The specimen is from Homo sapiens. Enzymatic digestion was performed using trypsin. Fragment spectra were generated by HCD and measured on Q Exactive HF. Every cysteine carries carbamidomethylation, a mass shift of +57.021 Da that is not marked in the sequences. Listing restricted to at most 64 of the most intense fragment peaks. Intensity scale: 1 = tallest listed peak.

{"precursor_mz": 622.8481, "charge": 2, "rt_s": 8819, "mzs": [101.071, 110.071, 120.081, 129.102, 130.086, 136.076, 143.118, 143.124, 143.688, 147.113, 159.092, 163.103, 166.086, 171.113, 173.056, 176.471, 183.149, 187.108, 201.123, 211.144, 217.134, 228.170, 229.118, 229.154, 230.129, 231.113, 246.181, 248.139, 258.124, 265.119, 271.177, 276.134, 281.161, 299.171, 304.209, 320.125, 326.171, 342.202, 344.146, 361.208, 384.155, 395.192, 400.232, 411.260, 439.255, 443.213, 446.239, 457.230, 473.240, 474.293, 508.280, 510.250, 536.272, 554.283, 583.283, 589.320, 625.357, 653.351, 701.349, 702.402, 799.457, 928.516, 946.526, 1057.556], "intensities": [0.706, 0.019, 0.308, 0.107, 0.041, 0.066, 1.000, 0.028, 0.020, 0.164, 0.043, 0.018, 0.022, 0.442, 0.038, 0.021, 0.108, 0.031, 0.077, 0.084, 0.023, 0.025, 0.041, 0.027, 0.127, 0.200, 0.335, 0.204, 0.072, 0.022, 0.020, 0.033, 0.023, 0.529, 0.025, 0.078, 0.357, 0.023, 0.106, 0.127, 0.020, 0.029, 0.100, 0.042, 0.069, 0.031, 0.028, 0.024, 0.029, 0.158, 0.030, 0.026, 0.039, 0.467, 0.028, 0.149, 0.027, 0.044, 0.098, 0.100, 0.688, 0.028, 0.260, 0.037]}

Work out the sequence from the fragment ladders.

Charge 2+ and m/z 622.8481 put the neutral mass of the precursor at 1243.682 Da.

y ladder as read from the C-terminus, with water plus a proton (19.018) as the base:
y1 147.113: +128.095 = K
y2 246.181: +99.068 = V
y3 361.208: +115.027 = D
y4 474.293: +113.085 = L/I
y5 589.320: +115.027 = D
y6 702.402: +113.082 = L/I
y7 799.457: +97.055 = P
y8 946.526: +147.069 = F
What is left from the last y ion to MH+: 298.16 = a stretch that the mass alone does not identify

b ladder as read from the N-terminus, with a proton (1.007) as the base:
b2 171.113: +170.106 = possibly A + V, or G + L/I (order not shown)
b3 299.171: +128.058 = Q
b4 446.239: +147.068 = F

Result: <170.106>QFPLDLDVK, incomplete where a mass is shown. L = Leu or Ile.

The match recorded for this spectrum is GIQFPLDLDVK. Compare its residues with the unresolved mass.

170.106 Da is GI, whose residues add up to 170.106.
Its calculated mass is 1243.681 Da, and the precursor gives 1243.682.

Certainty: confident
Fragment matches:
143.118 → a2
101.071 → immonium Q
799.457 → y7
299.171 → b3
554.283 → internal PLDLD
171.113 → b2
326.171 → internal PLD
246.181 → y2
120.081 → immonium F
946.526 → y8
248.139 → internal QF-CO
147.113 → y1
474.293 → y4
589.320 → y5
361.208 → y3
183.149 → internal PL-CO
129.102 → y1-H2O
344.146 → internal DLD
400.232 → y7²⁺
702.402 → y6
211.144 → internal PL
201.123 → internal LD-CO
439.255 → internal PLDL
653.351 → internal PLDLDV
130.086 → y1-NH3
229.118 → internal LD
1057.556 → y9-NH3
276.134 → internal QF
443.213 → internal DLDV
473.240 → internal FPLD
928.516 → y8-H2O
446.239 → b4
229.154 → y2-NH3
228.170 → y2-H2O
457.230 → internal LDLD
281.161 → b3-H2O
342.202 → internal LDL
271.177 → a3